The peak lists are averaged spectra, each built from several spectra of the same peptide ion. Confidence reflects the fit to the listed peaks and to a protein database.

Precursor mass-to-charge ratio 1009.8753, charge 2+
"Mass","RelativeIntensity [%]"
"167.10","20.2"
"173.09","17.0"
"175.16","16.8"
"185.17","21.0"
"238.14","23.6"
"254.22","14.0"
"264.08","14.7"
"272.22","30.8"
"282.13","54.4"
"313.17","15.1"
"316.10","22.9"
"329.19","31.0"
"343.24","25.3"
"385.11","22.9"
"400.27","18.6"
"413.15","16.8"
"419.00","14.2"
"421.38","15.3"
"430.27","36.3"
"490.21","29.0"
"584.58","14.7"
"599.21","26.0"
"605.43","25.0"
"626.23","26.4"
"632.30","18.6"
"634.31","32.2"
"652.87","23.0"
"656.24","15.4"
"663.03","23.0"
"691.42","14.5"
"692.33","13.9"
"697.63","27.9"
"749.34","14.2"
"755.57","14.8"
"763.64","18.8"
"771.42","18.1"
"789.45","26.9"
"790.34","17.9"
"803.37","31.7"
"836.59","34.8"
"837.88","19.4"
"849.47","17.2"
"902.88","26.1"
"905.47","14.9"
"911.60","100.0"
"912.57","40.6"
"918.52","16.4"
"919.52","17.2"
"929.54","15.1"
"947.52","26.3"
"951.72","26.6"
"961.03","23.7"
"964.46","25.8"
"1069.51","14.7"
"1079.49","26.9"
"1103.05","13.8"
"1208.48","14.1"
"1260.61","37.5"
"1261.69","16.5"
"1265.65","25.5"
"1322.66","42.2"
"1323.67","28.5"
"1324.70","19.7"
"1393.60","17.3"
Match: MDS[Phospho]PDAGGEDQSDSFAGPR
Confidence: firm
Modifications: phosphorylation on S3 | Cleavages seen: 14 of 18
Fragment annotation:
175.16: y1
254.22: y2-H2O
272.22: y2
316.10: b3-H3PO4
329.19: y3
400.27: y4
413.15: b4-H3PO4
599.21: b6-H3PO4
626.23: b5
634.31: y6
656.24: b7-H3PO4
697.63: y14^2
749.34: y7
803.37: y16^2
836.59: y8
837.88: y17-H3PO4^2
947.52: y9-NH3
961.03: precursor-H3PO4^2
964.46: y9
1079.49: y10
1208.48: y11
1265.65: y12
1322.66: y13
1323.67: y13 iso1
1393.60: y14

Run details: The sample is from Zea mays. Fragmentation: HCD. MS2 resolution: low (0.5 m/z tolerance).